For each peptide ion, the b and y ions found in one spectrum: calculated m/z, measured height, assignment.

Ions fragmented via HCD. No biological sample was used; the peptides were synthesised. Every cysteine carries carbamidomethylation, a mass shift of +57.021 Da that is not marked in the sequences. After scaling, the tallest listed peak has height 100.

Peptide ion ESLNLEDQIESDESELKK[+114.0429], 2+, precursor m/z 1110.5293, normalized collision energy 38
217.082, 29 b2
261.156, 57 y1
330.166, 18 b3
389.251, 100 y2
444.209, 17 b4
502.335, 48 y3
557.293, 12 b5
631.377, 12 y4
686.336, 4 b6
718.409, 24 y5
801.362, 4 b7
847.452, 15 y6
962.479, 8 y7
1049.511, 23 y8
1178.554, 21 y9
1291.638, 11 y10
1534.723, 9 y12

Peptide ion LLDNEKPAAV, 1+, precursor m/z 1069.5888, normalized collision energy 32
227.175, 26 b2
342.202, 26 b3
357.213, 34 y4
456.245, 29 b4
485.308, 56 y5
585.288, 100 b5
614.351, 6 y6
713.383, 34 b6
728.394, 9 y7
810.436, 18 b7
843.421, 7 y8
881.473, 18 b8
952.510, 28 b9

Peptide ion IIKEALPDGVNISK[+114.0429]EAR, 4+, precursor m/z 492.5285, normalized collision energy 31
175.119, 8 y1
227.175, 10 b2
246.156, 18 y2
278.179, 3 b5^2
309.172, 4 y4^2
311.170, 3 y7^3
334.721, 4 b6^2
352.688, 11 y5^2
355.270, 2 b3
375.199, 19 y3
409.230, 7 y6^2
433.893, 37 y11^3
466.251, 5 y7^2
484.313, 5 b4
515.786, 2 y8^2
544.296, 7 y9^2
555.350, 43 b5
580.979, 3 y15^3
601.810, 9 y10^2
617.337, 30 y4
618.674, 1 y16^3
650.336, 100 y11^2
668.434, 22 b6
704.369, 90 y5
706.878, 1 y12^2
817.453, 24 y6
931.496, 42 y7
937.535, 1 b9
1030.564, 3 y8
1087.585, 10 y9
1202.612, 7 y10

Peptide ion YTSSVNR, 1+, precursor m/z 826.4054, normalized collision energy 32
175.119, 100 y1
265.118, 27 b2
289.162, 21 y2
388.230, 21 y3
439.182, 23 b4
475.262, 18 y4

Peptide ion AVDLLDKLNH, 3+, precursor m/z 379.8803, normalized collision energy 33
156.077, 100 y1
171.113, 28 b2
256.153, 5 y4^2
270.120, 74 y2
286.140, 9 b3
313.666, 10 y5^2
370.208, 18 y6^2
383.204, 35 y3
426.751, 18 y7^2
484.264, 10 y8^2
511.299, 31 y4
512.308, 12 b5
626.326, 86 y5
627.335, 27 b6
739.410, 63 y6
967.521, 6 y8

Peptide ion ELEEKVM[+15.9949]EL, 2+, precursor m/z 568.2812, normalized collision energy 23
132.102, 28 y1
243.134, 63 b2
261.145, 28 y2
408.180, 44 y3
438.213, 37 b7^2
502.734, 43 b8^2
507.248, 11 y4
629.314, 30 b5
728.383, 76 b6
875.418, 100 b7
1004.461, 80 b8

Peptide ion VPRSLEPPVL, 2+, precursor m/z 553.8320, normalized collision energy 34
132.102, 7 y1
197.128, 12 b2
231.170, 1 y2
328.223, 11 y3
341.698, 7 b6^2
353.230, 2 b3
390.224, 81 b7^2
425.276, 45 y4
438.751, 48 b8^2
440.262, 2 b4
488.285, 12 b9^2
553.346, 10 b5
682.388, 100 b6
779.441, 33 b7
876.494, 3 b8
975.562, 12 b9
1007.588, 3 y9

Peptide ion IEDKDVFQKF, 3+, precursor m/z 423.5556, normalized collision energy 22
166.086, 19 y1
243.134, 11 b2
285.158, 3 y4^2
294.181, 18 y2
301.145, 1 b5^2
334.692, 1 y5^2
350.679, 2 b6^2
422.240, 6 y3
456.253, 5 y7^2
486.256, 2 b4
513.766, 50 y8^2
552.290, 5 b9^2
578.288, 100 y9^2
601.283, 4 b5
668.377, 3 y5
700.351, 4 b6
783.404, 5 y6
975.478, 1 b8

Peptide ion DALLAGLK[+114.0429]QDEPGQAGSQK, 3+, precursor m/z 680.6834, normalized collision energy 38
147.113, 10 y1
187.071, 58 b2
275.171, 8 y2
300.155, 70 b3
362.203, 9 y3
386.701, 10 y8^2
413.239, 22 b4
419.225, 28 y4
484.277, 12 b5
490.262, 29 y5
541.298, 5 b6
618.321, 4 y6
675.342, 19 y7
693.834, 4 y12^2
772.395, 100 y8
814.405, 5 y15^2
901.437, 10 y9
1016.464, 24 y10
1144.523, 14 y11

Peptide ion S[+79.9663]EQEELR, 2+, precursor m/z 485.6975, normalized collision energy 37
175.119, 100 y1
288.203, 32 y2
417.246, 19 y3
546.288, 58 y4
674.347, 21 y5
803.389, 14 y6

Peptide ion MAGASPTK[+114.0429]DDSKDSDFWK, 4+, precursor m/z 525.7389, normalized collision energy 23
147.113, 3 y1
203.085, 21 b2
260.106, 2 b3
331.143, 1 b4
418.175, 4 b5
463.224, 2 y7^2
480.261, 4 y3
495.560, 4 y11^3
506.740, 35 y8^2
515.228, 1 b6
544.737, 10 b10^2
561.593, 26 y13^3
564.254, 7 y9^2
590.604, 27 y14^3
595.287, 3 y4
614.283, 8 y15^3
621.767, 13 y10^2
633.290, 59 y16^3
652.301, 2 b12^2
656.969, 100 y17^3
682.320, 2 y5
709.814, 2 b13^2
742.836, 15 y11^2
793.360, 9 y12^2
797.346, 5 y6
841.886, 35 y13^2
884.378, 2 b16^2
885.402, 12 y14^2
949.432, 2 y16^2